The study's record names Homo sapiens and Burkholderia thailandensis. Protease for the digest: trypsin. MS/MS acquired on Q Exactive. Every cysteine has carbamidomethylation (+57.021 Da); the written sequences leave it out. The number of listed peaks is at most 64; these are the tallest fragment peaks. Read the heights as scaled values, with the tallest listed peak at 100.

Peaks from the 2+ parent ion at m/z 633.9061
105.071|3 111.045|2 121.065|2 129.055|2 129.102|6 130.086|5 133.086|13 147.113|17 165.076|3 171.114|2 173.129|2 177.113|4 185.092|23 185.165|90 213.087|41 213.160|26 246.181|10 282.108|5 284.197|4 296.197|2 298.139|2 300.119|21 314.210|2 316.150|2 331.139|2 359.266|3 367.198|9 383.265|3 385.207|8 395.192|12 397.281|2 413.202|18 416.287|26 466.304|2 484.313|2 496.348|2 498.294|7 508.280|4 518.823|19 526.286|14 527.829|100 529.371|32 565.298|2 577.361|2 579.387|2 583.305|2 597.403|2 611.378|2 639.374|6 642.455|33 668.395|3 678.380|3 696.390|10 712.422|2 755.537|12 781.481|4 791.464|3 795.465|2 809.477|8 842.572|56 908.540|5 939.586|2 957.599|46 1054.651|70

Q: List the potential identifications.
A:
- LVPDSLIIGLVK | 99%

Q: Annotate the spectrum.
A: y10++ = 527.829; a2 = 185.165; y10 = 1054.651; y8 = 842.572; y9 = 957.599; PD internal = 213.087; y6 = 642.455; y5 = 529.371; b2 = 213.160; y4 = 416.287; PD-CO internal = 185.092; PDS internal = 300.119; y10-H2O++ = 518.823; PDSL internal = 413.202; y1 = 147.113; PDSLI internal = 526.286; y7 = 755.537; y2 = 246.181; PDSLII internal = 639.374; y1-H2O = 129.102; y1-NH3 = 130.086; b9 = 908.540; PDS-H2O internal = 282.108; IIG internal = 284.197; y3 = 359.266; IGLV internal = 383.265; SLI internal = 314.210; LIIG internal = 397.281; y9-H2O = 939.586; DSL-H2O internal = 298.139; y11++ = 577.361; DSL internal = 316.150; SLI-H2O internal = 296.197; IG internal = 171.114

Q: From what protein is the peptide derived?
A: Adenylate kinase (adk, Q2T0K4, Burkholderia thailandensis), residues 58 to 69.